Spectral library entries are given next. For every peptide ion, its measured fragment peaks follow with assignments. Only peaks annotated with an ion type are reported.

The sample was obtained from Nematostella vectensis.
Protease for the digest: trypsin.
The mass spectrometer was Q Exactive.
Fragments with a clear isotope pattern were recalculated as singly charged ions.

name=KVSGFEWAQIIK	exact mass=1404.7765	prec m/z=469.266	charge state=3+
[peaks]
> 101.071	4 (Imm-Q)
> 102.055	30 (Imm-E)
> 120.081	100 (Imm-F)
> 129.102	16 (y1-H2O)
> 130.086	7 (y1-NH3)
> 147.113	11 (y1)
> 159.092	35 (Imm-W)
> 260.197	6 (y2)
> 313.187	6 (internal AQI)
> 371.219	4 (y6-NH3(2+))
> 372.224	5 (b4)
> 373.280	4 (y3)
> 386.182	3 (internal WAQ)
> 421.170	3 (internal SGFE)
> 484.312	5 (y4-NH3)
> 491.299	5 (a5)
> 501.339	3 (y4)
> 519.293	9 (b5)
> 572.378	17 (y5)
> 648.334	10 (b6)
> 758.458	12 (y6)
//
Match confidence: 99%

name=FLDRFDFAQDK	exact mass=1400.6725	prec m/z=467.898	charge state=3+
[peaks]
> 101.071	3 (Imm-Q)
> 101.108	1 (Imm-K)
> 120.081	100 (Imm-F)
> 129.102	15 (y1-H2O)
> 130.086	9 (y1-NH3)
> 147.113	14 (y1)
> 187.086	3 (y3-NH3(2+))
> 201.123	7 (internal LD-CO)
> 229.118	1 (internal LD)
> 233.165	20 (a2)
> 244.093	1 (internal QD)
> 244.129	3 (y2-H2O)
> 261.159	4 (b2)
> 262.140	11 (y2)
> 372.187	3 (y3-H2O)
> 373.172	4 (y3-NH3)
> 390.199	2 (y3)
> 419.203	2 (internal DRF)
> 461.235	5 (y4)
> 534.230	6 (internal DRFD)
> 562.753	2 (y9-NH3(2+))
> 608.303	7 (y5)
> 618.805	2 (y10-H2O(2+))
> 794.381	5 (b6)
> 1026.501	10 (y8)
> 1141.527	36 (y9)
> 1254.611	33 (y10)
//
Match confidence: 99%

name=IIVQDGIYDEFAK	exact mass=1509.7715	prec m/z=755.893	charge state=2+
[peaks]
> 120.081	32 (Imm-F)
> 129.102	37 (y1-H2O)
> 130.087	14 (y1-NH3)
> 136.076	18 (Imm-Y)
> 147.113	20 (y1)
> 185.164	10 (internal IV-CO)
> 199.180	100 (a2)
> 200.139	3 (y2-H2O)
> 201.123	6 (y2-NH3)
> 213.159	8 (internal IV)
> 218.150	9 (y2)
> 227.175	85 (b2)
> 228.134	21 (internal VQ)
> 244.092	10 (internal QD)
> 286.140	13 (internal DGI)
> 326.243	7 (b3)
> 341.216	8 (internal IVQ)
> 343.162	12 (internal VQD)
> 365.218	6 (y3)
> 476.251	3 (y4-H2O)
> 494.262	14 (y4)
> 609.287	13 (y5)
> 772.351	37 (y6)
> 942.456	38 (y8)
> 1057.482	53 (y9)
> 1167.532	18 (y10-H2O)
> 1168.521	41 (y10-NH3)
> 1185.541	25 (y10)
> 1284.608	46 (y11)
//
Match confidence: 99%